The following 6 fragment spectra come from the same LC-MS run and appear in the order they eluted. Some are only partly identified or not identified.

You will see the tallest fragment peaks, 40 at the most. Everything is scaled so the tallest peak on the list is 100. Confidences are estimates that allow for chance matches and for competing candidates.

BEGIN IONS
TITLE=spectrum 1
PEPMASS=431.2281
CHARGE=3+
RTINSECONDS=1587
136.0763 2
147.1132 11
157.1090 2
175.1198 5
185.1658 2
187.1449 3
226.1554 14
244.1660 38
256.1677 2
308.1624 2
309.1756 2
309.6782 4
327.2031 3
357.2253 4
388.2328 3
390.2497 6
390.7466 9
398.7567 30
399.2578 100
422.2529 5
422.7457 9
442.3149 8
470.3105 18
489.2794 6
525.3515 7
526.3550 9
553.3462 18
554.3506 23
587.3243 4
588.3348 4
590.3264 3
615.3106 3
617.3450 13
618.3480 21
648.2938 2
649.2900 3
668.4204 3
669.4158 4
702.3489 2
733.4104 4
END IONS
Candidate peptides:
* TLRDESTTNVR, probability 90%
Monoisotopic mass: 1290.6528 Da; Precursor error: +7.5 ppm; Species: Bombyx mori
Peak labels: 157.1090 -> y1-H2O+, 175.1198 -> y1+, 187.1449 -> a2+, 308.1624 -> b5++, 388.2328 -> y3+, 489.2794 -> y4+, 590.3264 -> y5+, 615.3106 -> b5+, 702.3489 -> b6+

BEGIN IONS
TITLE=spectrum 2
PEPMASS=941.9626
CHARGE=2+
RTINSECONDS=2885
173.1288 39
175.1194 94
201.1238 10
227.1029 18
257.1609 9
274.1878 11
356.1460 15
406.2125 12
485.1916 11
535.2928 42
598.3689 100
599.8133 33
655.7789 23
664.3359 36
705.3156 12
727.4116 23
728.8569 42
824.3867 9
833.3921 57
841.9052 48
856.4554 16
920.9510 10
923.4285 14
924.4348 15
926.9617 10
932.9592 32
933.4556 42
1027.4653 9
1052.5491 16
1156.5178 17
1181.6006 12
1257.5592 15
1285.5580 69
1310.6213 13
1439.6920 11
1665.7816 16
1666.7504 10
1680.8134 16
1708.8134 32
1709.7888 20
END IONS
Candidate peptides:
* SLPEEEEGREEPQVVR, probability 99%
Monoisotopic mass: 1881.9068 Da; Precursor error: +2.0 ppm; Species: Bombyx mori
Peak labels: 173.1288 -> a2+, 175.1194 -> y1+, 201.1238 -> b2+, 227.1029 -> PE internal, 257.1609 -> y2-NH3+, 274.1878 -> y2+, 356.1460 -> PEE internal, 485.1916 -> PEEE internal, 535.2928 -> y9++, 598.3689 -> y5+, 599.8133 -> y10++, 664.3359 -> y11++, 727.4116 -> y6+, 728.8569 -> y12++, 833.3921 -> y14-NH3++, 841.9052 -> y14++, 856.4554 -> y7+, 932.9592 -> parent-H2O++, 933.4556 -> parent-NH3++, 1027.4653 -> b9+, 1052.5491 -> y9-NH3+, 1156.5178 -> b10+, 1181.6006 -> y10-NH3+, 1257.5592 -> a11+, 1285.5580 -> b11+, 1439.6920 -> y12-NH3+, 1665.7816 -> y14-NH3+, 1680.8134 -> a15+, 1708.8134 -> b15+

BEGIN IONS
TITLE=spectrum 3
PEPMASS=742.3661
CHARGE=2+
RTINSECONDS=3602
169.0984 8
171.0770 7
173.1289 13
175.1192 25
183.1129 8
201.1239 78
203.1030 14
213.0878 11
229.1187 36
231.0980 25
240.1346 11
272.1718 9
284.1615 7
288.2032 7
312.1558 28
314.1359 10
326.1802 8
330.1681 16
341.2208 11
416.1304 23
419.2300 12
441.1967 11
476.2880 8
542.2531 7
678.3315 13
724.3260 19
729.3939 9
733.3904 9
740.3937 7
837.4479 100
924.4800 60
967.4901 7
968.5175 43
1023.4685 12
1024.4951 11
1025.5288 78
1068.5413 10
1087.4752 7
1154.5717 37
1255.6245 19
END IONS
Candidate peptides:
* DLTETSPTYTVTR, probability 99%
Monoisotopic mass: 1482.7202 Da; Precursor error: -1.7 ppm
Peak labels: 175.1192 -> y1+, 201.1239 -> a2+, 203.1030 -> TE-CO internal, 213.0878 -> TE-H2O internal, 229.1187 -> b2+, 231.0980 -> TE internal, 312.1558 -> b3-H2O+, 330.1681 -> b3+, 419.2300 -> y7++, 441.1967 -> b4-H2O+, 476.2880 -> y4+, 740.3937 -> y6+, 837.4479 -> y7+, 924.4800 -> y8+, 1025.5288 -> y9+, 1154.5717 -> y10+, 1255.6245 -> y11+

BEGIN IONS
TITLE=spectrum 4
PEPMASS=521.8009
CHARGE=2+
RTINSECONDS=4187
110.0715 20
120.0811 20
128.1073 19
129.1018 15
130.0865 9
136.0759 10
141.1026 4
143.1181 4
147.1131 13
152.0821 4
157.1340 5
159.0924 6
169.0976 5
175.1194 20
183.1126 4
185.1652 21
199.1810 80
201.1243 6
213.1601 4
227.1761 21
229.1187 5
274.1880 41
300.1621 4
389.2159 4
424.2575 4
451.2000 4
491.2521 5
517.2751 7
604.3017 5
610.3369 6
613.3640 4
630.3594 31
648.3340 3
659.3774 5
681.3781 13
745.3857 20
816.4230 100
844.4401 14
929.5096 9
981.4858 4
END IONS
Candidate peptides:
* LIADLQDVR, probability 99%
Monoisotopic mass: 1041.5819 Da; Precursor error: +5.2 ppm
Peak labels: 175.1194 -> y1+, 199.1810 -> a2+, 201.1243 -> DL-CO internal, 227.1761 -> b2+, 229.1187 -> DL internal, 274.1880 -> y2+, 389.2159 -> y3+, 517.2751 -> y4+, 630.3594 -> y5+, 745.3857 -> y6+, 816.4230 -> y7+, 929.5096 -> y8+

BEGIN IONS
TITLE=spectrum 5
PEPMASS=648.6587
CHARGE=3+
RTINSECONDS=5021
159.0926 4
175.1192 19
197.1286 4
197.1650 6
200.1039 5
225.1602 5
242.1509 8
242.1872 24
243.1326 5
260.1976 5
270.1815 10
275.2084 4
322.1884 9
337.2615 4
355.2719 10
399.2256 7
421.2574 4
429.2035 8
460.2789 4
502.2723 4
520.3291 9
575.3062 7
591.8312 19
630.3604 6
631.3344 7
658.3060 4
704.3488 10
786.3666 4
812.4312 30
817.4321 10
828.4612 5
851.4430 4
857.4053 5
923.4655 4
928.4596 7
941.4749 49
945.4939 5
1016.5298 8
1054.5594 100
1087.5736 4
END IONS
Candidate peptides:
* LQSEAEQAAAQLEDAELK, probability 99%
Monoisotopic mass: 1942.9484 Da; Precursor error: +3.0 ppm
Peak labels: 242.1509 -> b2+, 242.1872 -> y2-H2O+, 260.1976 -> y2+, 460.2789 -> y4+, 575.3062 -> y5+, 658.3060 -> b6+, 704.3488 -> y6+, 786.3666 -> b7+, 817.4321 -> y7+, 857.4053 -> b8+, 928.4596 -> y8-NH3+, 945.4939 -> y8+, 1016.5298 -> y9+, 1087.5736 -> y10+

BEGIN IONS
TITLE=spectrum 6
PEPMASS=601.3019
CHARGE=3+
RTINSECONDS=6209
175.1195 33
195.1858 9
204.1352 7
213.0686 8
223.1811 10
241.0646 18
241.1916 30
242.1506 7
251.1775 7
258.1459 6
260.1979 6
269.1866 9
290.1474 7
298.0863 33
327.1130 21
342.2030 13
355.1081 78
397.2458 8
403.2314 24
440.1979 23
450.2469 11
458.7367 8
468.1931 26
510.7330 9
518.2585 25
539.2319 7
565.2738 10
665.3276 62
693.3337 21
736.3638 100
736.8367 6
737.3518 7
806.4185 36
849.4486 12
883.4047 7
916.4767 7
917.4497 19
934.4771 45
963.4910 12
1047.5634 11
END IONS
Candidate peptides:
* QALQDLLHEYMANAGK, probability 60%
Peak labels: 204.1352 -> y2+, 258.1459 -> y3-NH3+, 510.7330 -> y9++, 736.3638 -> y13-H2O++, 736.8367 -> y13-NH3++, 883.4047 -> y8+

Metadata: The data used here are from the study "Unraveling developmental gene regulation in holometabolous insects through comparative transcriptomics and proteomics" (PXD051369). The origin of the sample is Bombyx mori. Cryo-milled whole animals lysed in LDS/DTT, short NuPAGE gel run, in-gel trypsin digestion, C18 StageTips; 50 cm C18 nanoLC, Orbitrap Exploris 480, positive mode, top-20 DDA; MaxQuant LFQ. The sample: material: whole animal; time: pupa, day 3 post-pupation; stage: pupa. Cleaved with trypsin. Fragmentation by HCD; spectra measured on Orbitrap Exploris 480.